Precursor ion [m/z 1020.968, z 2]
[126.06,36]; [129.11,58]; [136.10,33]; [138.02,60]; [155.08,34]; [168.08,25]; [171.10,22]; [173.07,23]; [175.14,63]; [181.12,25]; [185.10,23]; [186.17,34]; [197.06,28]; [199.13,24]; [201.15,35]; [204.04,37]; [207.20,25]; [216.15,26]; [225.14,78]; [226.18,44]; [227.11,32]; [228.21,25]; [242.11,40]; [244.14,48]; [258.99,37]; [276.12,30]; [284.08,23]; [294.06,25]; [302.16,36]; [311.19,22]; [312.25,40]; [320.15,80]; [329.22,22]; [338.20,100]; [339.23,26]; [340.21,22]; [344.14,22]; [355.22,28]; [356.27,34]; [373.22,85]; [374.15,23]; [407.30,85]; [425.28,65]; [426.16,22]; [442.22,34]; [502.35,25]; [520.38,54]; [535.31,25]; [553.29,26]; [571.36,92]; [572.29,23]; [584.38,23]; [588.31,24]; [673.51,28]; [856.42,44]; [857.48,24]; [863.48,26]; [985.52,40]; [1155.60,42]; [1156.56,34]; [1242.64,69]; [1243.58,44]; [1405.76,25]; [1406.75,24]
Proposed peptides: {"ISHSLYSGIEGLDES[Phospho]PTR": "98%"}
Elemental formula: C84H134N23O34P; Neutral mass: 2039.921 Da; Order not shown by the fragments: I1-S2, L5-S15
Annotated peaks:
b3: 338.20
y5-H3PO4: 571.36
y3: 373.22
b4-H2O: 407.30
b3-H2O: 320.15
y12-H3PO4: 1242.64
b4: 425.28
y1: 175.14
b5-H2O: 520.38
y8-H3PO4: 856.42
y12-H3PO4 M+1: 1243.58
y11-H3PO4: 1155.60
y9-H3PO4: 985.52
b2: 201.15
y11-H3PO4 M+1: 1156.56
y4-H3PO4: 442.22
Imm-Y: 136.10
y2: 276.12
y3-H2O: 355.22
y13-H3PO4: 1405.76
y13-H3PO4 M+1: 1406.75
y8-H3PO4 M+1: 857.48
y3 M+1: 374.15
a2: 173.07
y5-H3PO4 M+1: 572.29
b4 M+1: 426.16

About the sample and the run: The origin of the sample is Mus musculus. The peptides were measured on Orbitrap Fusion Lumos. Fragments were measured at unit resolution, so match them within 0.5 m/z.